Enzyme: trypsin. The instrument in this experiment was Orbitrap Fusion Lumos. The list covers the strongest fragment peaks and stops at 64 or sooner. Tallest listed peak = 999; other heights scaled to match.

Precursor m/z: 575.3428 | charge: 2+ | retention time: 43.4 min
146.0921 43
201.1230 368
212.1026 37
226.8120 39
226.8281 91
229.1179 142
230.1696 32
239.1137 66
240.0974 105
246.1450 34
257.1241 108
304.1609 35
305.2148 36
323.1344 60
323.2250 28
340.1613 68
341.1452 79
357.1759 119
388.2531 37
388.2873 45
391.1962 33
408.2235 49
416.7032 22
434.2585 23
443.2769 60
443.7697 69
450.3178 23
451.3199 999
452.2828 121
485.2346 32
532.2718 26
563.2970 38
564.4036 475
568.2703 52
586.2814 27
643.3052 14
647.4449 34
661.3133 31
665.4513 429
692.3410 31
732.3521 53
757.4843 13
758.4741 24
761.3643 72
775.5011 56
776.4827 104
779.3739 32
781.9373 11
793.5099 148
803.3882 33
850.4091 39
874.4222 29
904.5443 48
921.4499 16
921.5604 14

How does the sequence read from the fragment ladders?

From precursor m/z 575.3428 and charge 2+, the neutral mass comes to 1148.671 Da.

y ions, from the C-terminus, starting at water plus a proton (19.018):
y1 451.3199: +432.3021 = K(+304.21)
y2 564.4036: +113.0837 = L/I
y3 665.4513: +101.0477 = T
y4 793.5099: +128.0586 = Q
y5 921.5604: +128.0505 = Q
From the final y ion to the whole peptide (MH+): 228.12 = perhaps D + L/I, or E + V (order unknown)

Start at 1.007 (a proton) and follow the b series from the N-terminus:
b2 229.1179: +228.1106 = perhaps D + L/I, or E + V, or M + P (order unknown)
b3 357.1759: +128.0580 = Q
b4 485.2346: +128.0587 = Q
b5 586.2814: +101.0468 = T
Step from the final b ion to the whole peptide (MH+ - H2O): 545.39 = perhaps K(+304.21) + L/I (order unknown)

Putting the steps together: <228.1106>QQTLK[TMTpro]. This is not a full sequence. L is written for L/I.

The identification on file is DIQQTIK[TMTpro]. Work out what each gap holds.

Gap 228.1106 -> DI (228.111)
Peptide mass: 1148.673 Da (calculated).

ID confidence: near certain, 98%
Peak identities:
451.3199: y1 +K[TMTpro]
564.4036: y2 +I
665.4513: y3 +T
793.5099: y4 +Q
921.5604: y5 +Q
229.1179: b2 +DI
357.1759: b3 +Q
485.2346: b4 +Q
586.2814: b5 +T
647.4449: y3-H2O
775.5011: y4-H2O
776.4827: y4-NH3
388.2531: y4-H2O^2
904.5443: y5-NH3
452.2828: y5-H2O^2
568.2703: b5-H2O
201.1230: a2
257.1241: QQ internal
305.2148: whole tag